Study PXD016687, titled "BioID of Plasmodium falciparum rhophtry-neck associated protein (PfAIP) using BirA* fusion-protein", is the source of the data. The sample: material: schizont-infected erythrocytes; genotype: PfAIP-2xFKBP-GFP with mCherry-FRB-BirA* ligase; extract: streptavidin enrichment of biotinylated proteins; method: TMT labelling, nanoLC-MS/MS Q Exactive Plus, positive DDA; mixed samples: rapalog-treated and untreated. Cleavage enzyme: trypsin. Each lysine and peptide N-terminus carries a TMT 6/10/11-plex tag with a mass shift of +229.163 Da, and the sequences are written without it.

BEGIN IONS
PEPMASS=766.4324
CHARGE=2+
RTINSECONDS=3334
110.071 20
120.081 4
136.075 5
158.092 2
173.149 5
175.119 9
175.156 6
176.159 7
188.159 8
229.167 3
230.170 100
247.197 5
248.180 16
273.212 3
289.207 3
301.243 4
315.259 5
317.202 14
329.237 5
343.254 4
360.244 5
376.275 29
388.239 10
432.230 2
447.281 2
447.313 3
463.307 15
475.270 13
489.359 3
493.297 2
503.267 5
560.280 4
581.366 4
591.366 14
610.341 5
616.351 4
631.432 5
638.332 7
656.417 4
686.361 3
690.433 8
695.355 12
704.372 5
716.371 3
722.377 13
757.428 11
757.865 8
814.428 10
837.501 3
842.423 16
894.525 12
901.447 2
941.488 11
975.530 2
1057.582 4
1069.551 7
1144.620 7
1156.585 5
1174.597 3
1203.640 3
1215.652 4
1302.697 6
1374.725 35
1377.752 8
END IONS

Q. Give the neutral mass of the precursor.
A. Neutral mass: 1530.850 Da; formula: (m/z − 1.00728) × 2.

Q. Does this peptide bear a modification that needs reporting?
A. Negative.

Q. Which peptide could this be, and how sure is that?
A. SASYGFVQSK, 99%

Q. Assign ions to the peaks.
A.
120.081  immonium F
136.075  immonium Y
230.170  intact tag
289.207  a1
317.202  b1
360.244  a2
376.275  y1
388.239  b2
463.307  y2
475.270  b3
591.366  y3
610.341  a4
638.332  b4
690.433  y4
695.355  b5
757.428  prec-H2O²⁺
814.428  a6
837.501  y5
842.423  b6
894.525  y6
941.488  b7
1057.582  y7
1069.551  b8
1144.620  y8
1156.585  b9
1215.652  y9

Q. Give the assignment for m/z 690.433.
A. m/z 690.433 is assigned as y4, that is, the last 4 residues (VQSK), charge 1+.